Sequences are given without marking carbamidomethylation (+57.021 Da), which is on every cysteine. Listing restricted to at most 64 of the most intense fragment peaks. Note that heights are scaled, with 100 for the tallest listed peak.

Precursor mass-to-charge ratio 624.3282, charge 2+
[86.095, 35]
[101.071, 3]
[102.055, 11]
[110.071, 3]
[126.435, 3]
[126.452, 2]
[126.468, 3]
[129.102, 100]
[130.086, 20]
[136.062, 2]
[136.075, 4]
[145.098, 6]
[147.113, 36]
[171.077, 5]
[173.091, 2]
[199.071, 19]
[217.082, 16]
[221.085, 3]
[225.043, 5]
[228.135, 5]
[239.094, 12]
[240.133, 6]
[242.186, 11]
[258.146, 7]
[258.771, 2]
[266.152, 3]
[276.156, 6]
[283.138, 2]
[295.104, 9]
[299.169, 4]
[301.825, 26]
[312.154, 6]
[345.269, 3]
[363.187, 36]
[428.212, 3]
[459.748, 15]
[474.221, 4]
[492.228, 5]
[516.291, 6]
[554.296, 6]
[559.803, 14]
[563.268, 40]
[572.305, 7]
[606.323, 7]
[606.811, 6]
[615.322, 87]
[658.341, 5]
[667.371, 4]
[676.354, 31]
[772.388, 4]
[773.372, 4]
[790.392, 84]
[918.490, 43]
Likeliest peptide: ESLKNIAESEK (0.99)
Chemical formula: C52H90N14O21
Precursor error: +1.1 ppm
Bonds covered: 10 of 10
Protein match: Heterokaryon incompatibility domain-containing protein (SMACR_00042, A0A8S8ZG63)
Location: 584-594
Precursor neutral mass: 1246.642 Da
Matched peaks: 147.113 -> y1, 276.156 -> y2, 363.187 -> y3, 492.228 -> y4, 563.268 -> y5, 676.354 -> y6, 790.392 -> y7, 918.490 -> y8, 459.748 -> y8^2+, 516.291 -> y9^2+, 559.803 -> y10^2+, 217.082 -> b2, 572.305 -> b5, 129.102 -> y1-H2O, 130.086 -> y1-NH3, 258.146 -> y2-H2O, 474.221 -> y4-H2O, 658.341 -> y6-H2O, 772.388 -> y7-H2O, 773.372 -> y7-NH3, 199.071 -> b2-H2O, 312.154 -> b3-H2O, 554.296 -> b5-H2O, 102.055 -> a1, 615.322 -> precursor-H2O^2+, 228.135 -> internal-NI, 242.186 -> internal-LK, 428.212 -> internal-NIAE, 86.095 -> imm(L/I)

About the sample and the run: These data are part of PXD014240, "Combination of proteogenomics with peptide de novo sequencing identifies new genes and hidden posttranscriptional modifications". Origin (species): Sordaria macrospora. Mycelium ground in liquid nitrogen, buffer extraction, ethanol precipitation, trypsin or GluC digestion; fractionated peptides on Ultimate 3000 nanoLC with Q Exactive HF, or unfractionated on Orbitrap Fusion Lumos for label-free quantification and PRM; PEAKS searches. Sample conditions: strain: R19027 (wild type); genotype: wild type; genome: PRJNA391581; material: mycelium; time: 7 days; medium: BMM liquid medium; method: trypsin digestion, pH 8. Protease: trypsin.